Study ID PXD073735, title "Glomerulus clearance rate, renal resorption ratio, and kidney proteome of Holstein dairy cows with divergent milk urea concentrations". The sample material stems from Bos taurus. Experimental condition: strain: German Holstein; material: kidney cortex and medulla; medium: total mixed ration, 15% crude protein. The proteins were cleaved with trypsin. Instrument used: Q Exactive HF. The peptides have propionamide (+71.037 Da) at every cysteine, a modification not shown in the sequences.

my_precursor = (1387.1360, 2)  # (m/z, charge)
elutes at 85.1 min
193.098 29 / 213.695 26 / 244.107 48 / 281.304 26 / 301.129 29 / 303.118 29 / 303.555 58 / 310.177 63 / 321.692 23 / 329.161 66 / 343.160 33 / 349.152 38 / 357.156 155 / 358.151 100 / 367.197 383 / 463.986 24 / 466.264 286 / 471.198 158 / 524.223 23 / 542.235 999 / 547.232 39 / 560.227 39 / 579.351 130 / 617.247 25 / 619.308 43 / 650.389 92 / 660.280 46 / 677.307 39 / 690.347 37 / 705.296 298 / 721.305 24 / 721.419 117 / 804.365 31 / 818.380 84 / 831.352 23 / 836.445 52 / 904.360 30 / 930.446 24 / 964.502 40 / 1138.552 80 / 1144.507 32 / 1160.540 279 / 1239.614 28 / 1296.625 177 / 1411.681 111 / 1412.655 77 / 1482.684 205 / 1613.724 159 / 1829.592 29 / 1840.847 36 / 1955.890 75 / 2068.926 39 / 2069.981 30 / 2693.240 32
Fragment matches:
310.18 y2
367.20 y3
466.26 y4
579.35 y5
650.39 y6
721.42 y7
836.45 y8
964.50 y9
1138.55 y10
1239.61 y11
1296.63 y12
1482.68 y14
1613.72 y15
1840.85 y17
1955.89 y18
357.16 b3
471.20 b4
542.24 b5
705.30 b6
818.38 b7
1160.54 b10
524.22 b5-H2O
329.16 a3
677.31 a6
244.11 internal GW
301.13 internal WN
343.16 internal IDN
349.15 internal NAY
358.15 internal GWN
First choice: (ac)-AGWNAYIDNLMADGTCQDAAIVGYK
Conf.: confident, 99%
Close rivals: none
Chemical formula: C121H181N31O40S2; Precursor error: +1.8 ppm; Intensity explained: 82%; Order taken from the database: A1-W3, N9-L10, A12-D13, Y24-K25